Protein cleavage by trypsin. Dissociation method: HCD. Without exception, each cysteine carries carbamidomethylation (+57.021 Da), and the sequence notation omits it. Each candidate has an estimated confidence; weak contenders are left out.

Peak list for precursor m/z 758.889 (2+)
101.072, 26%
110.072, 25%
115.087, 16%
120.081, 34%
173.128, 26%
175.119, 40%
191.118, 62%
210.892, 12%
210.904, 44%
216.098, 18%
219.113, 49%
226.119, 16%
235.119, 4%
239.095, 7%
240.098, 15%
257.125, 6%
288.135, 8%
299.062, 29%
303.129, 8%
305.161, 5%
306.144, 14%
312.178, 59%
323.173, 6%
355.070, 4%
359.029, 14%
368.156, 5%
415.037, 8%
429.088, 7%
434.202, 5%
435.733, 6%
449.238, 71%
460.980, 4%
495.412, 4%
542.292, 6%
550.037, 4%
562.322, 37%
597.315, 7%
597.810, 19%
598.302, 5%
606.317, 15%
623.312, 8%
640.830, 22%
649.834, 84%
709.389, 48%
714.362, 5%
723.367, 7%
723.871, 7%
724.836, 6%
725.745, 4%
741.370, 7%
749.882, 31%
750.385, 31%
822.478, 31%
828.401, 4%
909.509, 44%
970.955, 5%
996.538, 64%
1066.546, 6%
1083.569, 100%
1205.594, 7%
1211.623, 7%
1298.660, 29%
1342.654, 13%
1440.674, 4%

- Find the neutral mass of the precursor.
  It is 1515.763 Da, since (m/z − 1.00728) × 2 gives that value.

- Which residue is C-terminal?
  Arginine, symbol R.

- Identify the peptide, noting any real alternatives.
  AFSQSSSLFLHHR (confidence 99%)

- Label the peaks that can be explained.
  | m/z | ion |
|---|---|
| 101.072 | imm Q |
| 110.072 | imm H |
| 120.081 | imm F |
| 175.119 | y1 |
| 191.118 | a2 |
| 216.098 | int. SQ |
| 219.113 | b2 |
| 288.135 | b3-18 |
| 303.129 | int. SQS |
| 306.144 | b3 |
| 312.178 | y2 |
| 434.202 | b4 |
| 449.238 | y3 |
| 542.292 | y9(2+) |
| 562.322 | y4 |
| 597.315 | y10-18(2+) |
| 597.810 | y10-17(2+) |
| 606.317 | y10(2+) |
| 640.830 | y11-18(2+) |
| 649.834 | y11(2+) |
| 709.389 | y5 |
| 714.362 | y12-18(2+) |
| 723.367 | y12(2+) |
| 723.871 | y12(2+) 13C |
| 749.882 | precursor-18(2+) |
| 750.385 | precursor-18(2+) 13C |
| 822.478 | y6 |
| 909.509 | y7 |
| 996.538 | y8 |
| 1066.546 | y9-17 |
| 1083.569 | y9 |
| 1205.594 | b11 |
| 1211.623 | y10 |
| 1298.660 | y11 |
| 1342.654 | b12 |

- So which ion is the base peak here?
  Ion y9 is the peak at m/z 1083.569: the last 9 residues (SSSLFLHHR), charge 1+.

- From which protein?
  Zinc finger protein 251 (ZNF251, Q9BRH9), residues 385 to 397.

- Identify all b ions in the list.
  b2, b3, b4, b11 and b12.